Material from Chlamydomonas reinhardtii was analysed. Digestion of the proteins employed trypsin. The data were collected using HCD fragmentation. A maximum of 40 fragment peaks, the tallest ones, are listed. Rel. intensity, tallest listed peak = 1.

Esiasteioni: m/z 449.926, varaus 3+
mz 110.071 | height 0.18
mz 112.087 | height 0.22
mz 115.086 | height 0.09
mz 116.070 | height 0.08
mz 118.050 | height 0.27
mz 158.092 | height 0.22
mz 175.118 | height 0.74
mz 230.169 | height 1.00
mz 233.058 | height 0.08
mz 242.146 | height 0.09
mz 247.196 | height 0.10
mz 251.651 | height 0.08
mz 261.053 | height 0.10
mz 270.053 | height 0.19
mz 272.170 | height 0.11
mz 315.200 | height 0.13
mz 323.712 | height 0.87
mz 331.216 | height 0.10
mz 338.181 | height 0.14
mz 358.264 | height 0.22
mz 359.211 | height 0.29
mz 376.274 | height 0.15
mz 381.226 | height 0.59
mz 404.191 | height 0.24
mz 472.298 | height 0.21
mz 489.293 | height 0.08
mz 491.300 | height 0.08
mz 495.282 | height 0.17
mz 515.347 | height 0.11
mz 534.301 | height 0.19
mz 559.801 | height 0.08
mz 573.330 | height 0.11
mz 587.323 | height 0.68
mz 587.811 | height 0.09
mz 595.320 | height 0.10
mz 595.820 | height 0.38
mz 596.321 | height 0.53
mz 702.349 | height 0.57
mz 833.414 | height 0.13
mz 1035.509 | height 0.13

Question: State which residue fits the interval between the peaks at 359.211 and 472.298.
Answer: Gap of 113.087 observed, consistent with residue mass 113.084 for leucine or isoleucine (L/I).

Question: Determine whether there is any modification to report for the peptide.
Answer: Yes. To report: a TMT 6/10/11-plex tag on the N-terminus and a TMT 6/10/11-plex tag on K6.

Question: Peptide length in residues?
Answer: Peptide length = 7 residues.

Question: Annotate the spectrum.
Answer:
112.087: imm. R-NH3
158.092: y1-NH3
175.118: y1
230.169: cleaved tag
315.200: y3-NH3(2+)
323.712: y3(2+)
331.216: a1
359.211: b1
381.226: y4(2+)
472.298: b2
495.282: y6(2+)
515.347: y2-NH3
587.323: b3
702.349: b4

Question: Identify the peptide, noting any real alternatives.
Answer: [+229.1629]-ELDDNK[+229.1629]R
Assignment confidence: near certain
Alternatives: none in contention